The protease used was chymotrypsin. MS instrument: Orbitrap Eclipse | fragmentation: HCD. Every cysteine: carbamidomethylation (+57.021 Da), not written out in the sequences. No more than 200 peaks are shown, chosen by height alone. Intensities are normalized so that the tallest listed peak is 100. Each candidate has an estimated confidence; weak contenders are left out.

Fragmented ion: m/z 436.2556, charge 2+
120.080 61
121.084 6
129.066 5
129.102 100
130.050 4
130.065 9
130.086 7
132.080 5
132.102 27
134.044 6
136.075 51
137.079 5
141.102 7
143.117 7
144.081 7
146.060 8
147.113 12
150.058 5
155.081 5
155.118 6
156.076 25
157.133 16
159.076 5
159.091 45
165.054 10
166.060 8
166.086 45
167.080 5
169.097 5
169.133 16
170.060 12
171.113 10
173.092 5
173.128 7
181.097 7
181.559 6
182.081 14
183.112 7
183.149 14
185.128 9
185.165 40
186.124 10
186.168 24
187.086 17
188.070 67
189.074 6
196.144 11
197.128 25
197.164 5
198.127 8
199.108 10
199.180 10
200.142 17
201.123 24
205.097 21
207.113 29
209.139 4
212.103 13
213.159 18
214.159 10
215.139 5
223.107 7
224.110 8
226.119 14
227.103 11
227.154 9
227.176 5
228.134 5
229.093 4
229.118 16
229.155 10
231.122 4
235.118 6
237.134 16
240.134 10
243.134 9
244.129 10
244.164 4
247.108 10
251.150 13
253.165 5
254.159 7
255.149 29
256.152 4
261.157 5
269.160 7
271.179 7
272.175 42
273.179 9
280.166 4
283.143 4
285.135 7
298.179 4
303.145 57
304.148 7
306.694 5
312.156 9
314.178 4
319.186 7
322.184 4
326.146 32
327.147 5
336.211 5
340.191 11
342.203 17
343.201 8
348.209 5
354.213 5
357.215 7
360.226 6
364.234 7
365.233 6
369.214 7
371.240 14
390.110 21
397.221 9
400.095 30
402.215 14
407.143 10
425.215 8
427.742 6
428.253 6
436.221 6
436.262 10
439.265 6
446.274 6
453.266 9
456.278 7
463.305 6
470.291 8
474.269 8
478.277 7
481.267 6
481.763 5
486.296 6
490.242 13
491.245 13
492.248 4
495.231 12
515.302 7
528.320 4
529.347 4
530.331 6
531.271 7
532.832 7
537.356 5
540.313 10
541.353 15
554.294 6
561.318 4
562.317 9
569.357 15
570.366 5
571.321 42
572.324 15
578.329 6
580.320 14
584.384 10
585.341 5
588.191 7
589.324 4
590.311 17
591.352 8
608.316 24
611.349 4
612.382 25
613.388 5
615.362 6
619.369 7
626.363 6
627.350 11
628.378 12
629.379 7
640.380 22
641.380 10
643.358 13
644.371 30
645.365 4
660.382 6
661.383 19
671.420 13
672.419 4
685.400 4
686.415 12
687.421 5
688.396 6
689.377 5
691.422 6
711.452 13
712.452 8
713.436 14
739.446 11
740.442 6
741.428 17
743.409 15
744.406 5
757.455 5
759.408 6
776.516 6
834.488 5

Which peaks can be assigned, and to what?
* 166.086 = y1 +F
* 303.145 = y2 +H
* 402.215 = y3 +V
* 515.302 = y4 +I
* 628.378 = y5 +L
* 743.409 = y6 +D
* 244.129 = b2 +KD
* 357.215 = b3 +L
* 470.291 = b4 +I
* 569.357 = b5 +V
* 285.135 = y2-H2O
* 226.119 = b2-H2O
* 227.103 = b2-NH3
* 340.191 = b3-NH3
* 453.266 = b4-NH3
* 427.742 = prec-NH3++
* 120.080 = immonium F
* 121.084 = immonium F isotope
* 304.148 = y2 isotope
* 629.379 = y5 isotope
* 744.406 = y6 isotope

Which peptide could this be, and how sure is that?
KDLIVHF - 0.99

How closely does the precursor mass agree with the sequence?
A theoretical m/z of 436.2554 puts the error at +0.4 ppm.